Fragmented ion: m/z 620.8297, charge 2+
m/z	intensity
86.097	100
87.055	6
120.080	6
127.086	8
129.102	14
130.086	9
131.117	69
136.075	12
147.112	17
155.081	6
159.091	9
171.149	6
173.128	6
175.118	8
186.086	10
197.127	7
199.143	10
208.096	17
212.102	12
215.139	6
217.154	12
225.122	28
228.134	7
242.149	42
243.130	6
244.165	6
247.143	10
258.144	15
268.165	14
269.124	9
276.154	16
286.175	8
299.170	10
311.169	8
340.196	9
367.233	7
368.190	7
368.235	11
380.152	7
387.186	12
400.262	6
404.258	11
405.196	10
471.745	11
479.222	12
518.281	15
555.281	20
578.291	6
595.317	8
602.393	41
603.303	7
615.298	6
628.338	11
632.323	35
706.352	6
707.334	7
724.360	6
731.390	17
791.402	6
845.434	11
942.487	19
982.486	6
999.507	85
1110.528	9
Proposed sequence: LQGPNVNLEEK
Est. probability: 99%
Competing matches: none in contention
Chemical formula: C53H89N15O19
Precursor error: -0.9 ppm
Share of listed intensity explained: 62%
Protein's organism: Homo sapiens
Cleavage: one end was not made by the enzyme
Order not fixed by the main ion series: L1-Q2
Matched peaks: 147.11 is y1+ | 276.15 is y2+ | 405.20 is y3+ | 518.28 is y4+ | 632.32 is y5+ | 731.39 is y6+ | 845.43 is y7+ | 942.49 is y8+ | 471.75 is y8++ | 999.51 is y9+ | 242.15 is b2+ | 299.17 is b3+ | 129.10 is y1-H2O+ | 130.09 is y1-NH3+ | 258.14 is y2-H2O+ | 387.19 is y3-H2O+ | 615.30 is y5-NH3+ | 982.49 is y9-NH3+ | 1110.53 is y10-NH3+ | 555.28 is y10-H2O++ | 225.12 is b2-NH3+ | 706.35 is b7-NH3+ | 127.09 is int(GP-CO) | 155.08 is int(GP) | 186.09 is int(QG) | 212.10 is int(PN) | 228.13 is int(NL) | 269.12 is int(GPN) | 311.17 is int(PNV) | 368.19 is int(GPNV) | 86.10 is imm L/I | 87.06 is imm N

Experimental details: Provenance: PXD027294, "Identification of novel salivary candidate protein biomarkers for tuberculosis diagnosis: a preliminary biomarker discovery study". Sample organism: Homo sapiens. Sample conditions: material: saliva. Protein digestion was performed with trypsin. Fragmentation was carried out by HCD, with Q Exactive as the instrument.